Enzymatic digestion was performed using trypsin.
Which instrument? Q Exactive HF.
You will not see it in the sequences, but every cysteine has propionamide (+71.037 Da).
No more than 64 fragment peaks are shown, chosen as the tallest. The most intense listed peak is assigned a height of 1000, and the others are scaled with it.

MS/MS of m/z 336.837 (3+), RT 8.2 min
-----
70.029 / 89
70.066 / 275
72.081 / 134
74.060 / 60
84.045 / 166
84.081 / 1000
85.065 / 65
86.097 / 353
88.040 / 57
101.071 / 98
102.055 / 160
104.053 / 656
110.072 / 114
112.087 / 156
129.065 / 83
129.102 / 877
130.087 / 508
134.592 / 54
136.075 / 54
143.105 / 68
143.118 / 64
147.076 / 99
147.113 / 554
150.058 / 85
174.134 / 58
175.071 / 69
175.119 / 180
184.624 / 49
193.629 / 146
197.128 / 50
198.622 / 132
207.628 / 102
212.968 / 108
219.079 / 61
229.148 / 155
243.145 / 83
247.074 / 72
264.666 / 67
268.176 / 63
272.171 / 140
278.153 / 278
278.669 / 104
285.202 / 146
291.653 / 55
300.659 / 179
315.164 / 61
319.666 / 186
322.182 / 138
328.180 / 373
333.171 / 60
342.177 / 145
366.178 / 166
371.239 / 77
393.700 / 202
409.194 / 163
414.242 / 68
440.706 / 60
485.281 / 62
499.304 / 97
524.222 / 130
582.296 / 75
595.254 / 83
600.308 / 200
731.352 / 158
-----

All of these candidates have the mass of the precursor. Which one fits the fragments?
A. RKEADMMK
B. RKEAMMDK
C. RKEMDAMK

RKEADMMK, choice A. Tally of matched b and y ions: 16 for A, 10 for B and 10 for C.

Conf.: high
Fragment ions:
| m/z | ion |
|---|---|
| 74.060 | y1^2 |
| 84.045 | immonium E-18 |
| 84.081 | immonium K-17 |
| 88.040 | immonium D |
| 102.055 | immonium E |
| 104.053 | immonium M |
| 112.087 | immonium R-17 |
| 129.102 | y1-18 |
| 130.087 | y1-17 |
| 134.592 | b2-17^2 |
| 143.105 | b2^2 |
| 147.113 | y1 |
| 198.622 | b3-18^2 |
| 207.628 | b3^2 |
| 243.145 | b4^2 |
| 268.176 | b2-17 |
| 278.153 | y2 |
| 285.202 | b2 |
| 291.653 | b5-18^2 |
| 300.659 | b5^2 |
| 366.178 | b6^2 |
| 409.194 | y3 |
| 414.242 | b3 |
| 485.281 | b4 |
| 524.222 | y4 |
| 582.296 | b5-18 |
| 595.254 | y5 |
| 600.308 | b5 |
| 731.352 | b6 |